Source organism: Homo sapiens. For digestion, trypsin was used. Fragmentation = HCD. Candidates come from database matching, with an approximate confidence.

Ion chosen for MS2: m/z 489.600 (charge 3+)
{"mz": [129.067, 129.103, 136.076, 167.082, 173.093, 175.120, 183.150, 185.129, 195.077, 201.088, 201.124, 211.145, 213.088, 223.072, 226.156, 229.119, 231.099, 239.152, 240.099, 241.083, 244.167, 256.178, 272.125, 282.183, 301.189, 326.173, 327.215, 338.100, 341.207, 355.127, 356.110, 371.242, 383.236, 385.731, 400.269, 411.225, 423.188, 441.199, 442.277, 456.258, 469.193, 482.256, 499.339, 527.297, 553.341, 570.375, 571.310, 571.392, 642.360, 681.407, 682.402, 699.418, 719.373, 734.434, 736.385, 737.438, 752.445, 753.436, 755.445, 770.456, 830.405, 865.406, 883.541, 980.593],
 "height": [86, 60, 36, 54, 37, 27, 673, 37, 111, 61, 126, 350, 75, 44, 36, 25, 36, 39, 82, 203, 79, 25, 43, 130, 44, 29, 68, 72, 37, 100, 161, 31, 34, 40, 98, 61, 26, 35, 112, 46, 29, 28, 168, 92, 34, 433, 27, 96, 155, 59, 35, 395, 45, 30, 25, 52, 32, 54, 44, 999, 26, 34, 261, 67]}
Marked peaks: 244.167 y2; 400.269 y3; 499.339 y4; 570.375 y5; 699.418 y6; 770.456 y7; 385.731 y7 2+; 883.541 y8; 442.277 y8 2+; 980.593 y9; 129.103 y1-H2O; 226.156 y2-H2O; 681.407 y6-H2O; 341.207 y6-H2O 2+; 752.445 y7-H2O; 753.436 y7-NH3; 241.083 b2-H2O; 356.110 b3-H2O; 469.193 b4-H2O; 231.099 a2; 173.093 internal AE-CO; 183.150 internal LP-CO; 185.129 internal LA; 201.088 internal AE; 201.124 internal DL-CO; 211.145 internal LP; 229.119 internal DL; 256.178 internal VR; 272.125 internal AEA; 282.183 internal PLA; 326.173 internal DLP; 327.215 internal AVR; 411.225 internal PLAE; 456.258 internal EAVR
Leading candidate: EQ[Deamidated]DLPLAEAVRPK (likely); else EQDLPLAEAVRPK isolated at M+1 (unlikely)
A deamidated peptide is hard to tell from a heavier isotope of the unmodified one.
Taxon: Homo sapiens | Precursor neutral mass: 1465.778 Da